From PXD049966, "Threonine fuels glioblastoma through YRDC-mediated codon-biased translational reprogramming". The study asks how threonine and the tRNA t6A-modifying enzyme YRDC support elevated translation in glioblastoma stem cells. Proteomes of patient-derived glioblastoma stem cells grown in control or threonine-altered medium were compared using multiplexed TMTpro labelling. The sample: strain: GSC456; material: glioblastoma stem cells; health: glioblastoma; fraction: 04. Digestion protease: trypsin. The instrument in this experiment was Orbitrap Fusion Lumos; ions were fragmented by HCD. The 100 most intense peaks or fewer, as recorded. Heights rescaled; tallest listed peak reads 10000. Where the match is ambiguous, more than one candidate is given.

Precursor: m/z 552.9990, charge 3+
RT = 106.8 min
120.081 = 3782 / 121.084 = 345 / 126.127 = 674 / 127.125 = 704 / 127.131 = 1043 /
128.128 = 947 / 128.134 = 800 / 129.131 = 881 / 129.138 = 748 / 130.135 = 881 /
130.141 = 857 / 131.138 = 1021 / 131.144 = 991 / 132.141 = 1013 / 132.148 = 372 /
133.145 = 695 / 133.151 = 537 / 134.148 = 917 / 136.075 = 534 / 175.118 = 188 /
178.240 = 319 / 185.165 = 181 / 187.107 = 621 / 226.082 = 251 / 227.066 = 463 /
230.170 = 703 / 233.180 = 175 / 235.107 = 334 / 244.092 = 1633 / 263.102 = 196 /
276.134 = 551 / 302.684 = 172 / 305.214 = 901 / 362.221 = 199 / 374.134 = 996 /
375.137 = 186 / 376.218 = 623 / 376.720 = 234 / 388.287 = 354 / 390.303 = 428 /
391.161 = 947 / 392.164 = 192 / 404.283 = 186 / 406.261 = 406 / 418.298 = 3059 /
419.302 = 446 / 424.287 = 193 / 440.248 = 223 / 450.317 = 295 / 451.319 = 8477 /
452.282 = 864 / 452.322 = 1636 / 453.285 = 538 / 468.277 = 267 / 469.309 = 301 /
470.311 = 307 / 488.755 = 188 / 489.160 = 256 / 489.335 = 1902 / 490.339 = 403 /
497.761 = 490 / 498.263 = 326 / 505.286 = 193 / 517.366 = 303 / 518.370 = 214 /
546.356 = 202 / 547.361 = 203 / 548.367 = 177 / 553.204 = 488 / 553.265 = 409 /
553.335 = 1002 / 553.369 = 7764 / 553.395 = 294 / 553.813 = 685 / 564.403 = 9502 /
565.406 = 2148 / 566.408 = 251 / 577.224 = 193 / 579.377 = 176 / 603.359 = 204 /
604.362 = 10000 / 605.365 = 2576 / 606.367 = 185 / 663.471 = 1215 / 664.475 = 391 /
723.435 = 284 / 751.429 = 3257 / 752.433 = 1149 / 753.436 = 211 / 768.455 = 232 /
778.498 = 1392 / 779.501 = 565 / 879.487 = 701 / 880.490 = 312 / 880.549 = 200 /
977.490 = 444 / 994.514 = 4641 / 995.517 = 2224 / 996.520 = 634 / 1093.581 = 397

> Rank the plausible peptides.
[+304.2071]-IADFQDVLK[+304.2071]
Conf.: confident, 99%

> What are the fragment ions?
451.319 = y1; 564.403 = y2; 663.471 = y3; 778.498 = y4; 418.298 = b1; 489.335 = b2; 604.362 = b3; 751.429 = b4; 879.487 = b5; 994.514 = b6; 1093.581 = b7; 977.490 = b6-17; 390.303 = a1; 723.435 = a4; 235.107 = int DF-28; 244.092 = int QD; 263.102 = int DF; 276.134 = int FQ; 391.161 = int DFQ; 120.081 = imm F; 305.214 = tag ion; 126.127 = reporter; 127.125 = reporter; 127.131 = reporter; 128.128 = reporter; 128.134 = reporter; 129.131 = reporter; 129.138 = reporter; 130.135 = reporter; 130.141 = reporter; 131.138 = reporter; 131.144 = reporter; 132.141 = reporter; 132.148 = reporter; 133.145 = reporter; 133.151 = reporter; 134.148 = reporter; 121.084 = imm F isotope; 392.164 = int DFQ isotope; 419.302 = b1 isotope; 452.322 = y1 isotope; 490.339 = b2 isotope; 565.406 = y2 isotope; 566.408 = y2 2nd isotope; 605.365 = b3 isotope; 606.367 = b3 2nd isotope; 664.475 = y3 isotope; 752.433 = b4 isotope; 753.436 = b4 2nd isotope; 779.501 = y4 isotope; 880.490 = b5 isotope; 995.517 = b6 isotope; 996.520 = b6 2nd isotope

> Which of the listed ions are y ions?
y1, y2, y3 and y4.